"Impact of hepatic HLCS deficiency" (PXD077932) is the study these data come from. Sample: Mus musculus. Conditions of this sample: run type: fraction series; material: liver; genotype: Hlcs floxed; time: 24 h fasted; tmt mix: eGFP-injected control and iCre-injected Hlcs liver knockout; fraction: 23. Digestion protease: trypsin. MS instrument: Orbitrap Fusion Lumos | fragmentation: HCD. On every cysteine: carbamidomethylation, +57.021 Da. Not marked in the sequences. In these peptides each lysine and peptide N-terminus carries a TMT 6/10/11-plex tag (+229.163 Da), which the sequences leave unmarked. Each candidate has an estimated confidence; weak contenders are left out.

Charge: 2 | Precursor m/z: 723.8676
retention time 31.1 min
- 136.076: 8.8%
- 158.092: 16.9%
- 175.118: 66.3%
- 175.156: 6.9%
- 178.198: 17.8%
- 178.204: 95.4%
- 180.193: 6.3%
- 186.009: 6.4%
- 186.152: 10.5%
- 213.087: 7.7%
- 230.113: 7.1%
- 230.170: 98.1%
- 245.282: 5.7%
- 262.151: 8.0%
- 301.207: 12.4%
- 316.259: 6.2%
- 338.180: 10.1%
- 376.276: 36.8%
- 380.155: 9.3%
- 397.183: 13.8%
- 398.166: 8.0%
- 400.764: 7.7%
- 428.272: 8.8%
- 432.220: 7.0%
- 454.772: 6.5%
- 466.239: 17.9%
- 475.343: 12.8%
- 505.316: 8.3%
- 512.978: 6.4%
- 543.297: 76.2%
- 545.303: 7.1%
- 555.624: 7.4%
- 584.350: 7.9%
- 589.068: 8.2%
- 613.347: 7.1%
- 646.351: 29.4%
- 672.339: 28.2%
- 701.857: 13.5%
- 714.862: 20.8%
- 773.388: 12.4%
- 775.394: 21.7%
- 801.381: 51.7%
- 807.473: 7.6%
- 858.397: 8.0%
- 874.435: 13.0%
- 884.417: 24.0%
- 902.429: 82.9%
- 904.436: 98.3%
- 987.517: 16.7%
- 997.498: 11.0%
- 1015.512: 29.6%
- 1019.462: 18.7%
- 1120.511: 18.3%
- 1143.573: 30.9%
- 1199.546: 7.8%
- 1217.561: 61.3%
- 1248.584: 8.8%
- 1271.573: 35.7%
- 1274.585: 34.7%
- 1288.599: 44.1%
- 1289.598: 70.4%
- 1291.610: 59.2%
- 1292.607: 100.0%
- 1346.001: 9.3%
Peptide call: PTDEETIQER - 0.99
Modified residues: only the fixed ones
Calculated monoisotopic mass: 1445.7201 Da
Bonds covered: 9 of 9
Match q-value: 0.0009
Specificity: one end was not made by the enzyme
Explained peaks: 158.092 = y(1)-NH3, 175.118 = y(1), 230.170 = cleaved tag, 428.272 = b(2), 432.220 = y(3), 543.297 = b(3), 545.303 = y(4), 646.351 = y(5), 672.339 = b(4), 714.862 = precursor-H2O²⁺, 773.388 = a(5), 775.394 = y(6), 801.381 = b(5), 874.435 = a(6), 884.417 = b(6)-H2O, 902.429 = b(6), 904.436 = y(7), 987.517 = a(7), 997.498 = b(7)-H2O, 1015.512 = b(7), 1019.462 = y(8), 1120.511 = y(9), 1143.573 = b(8)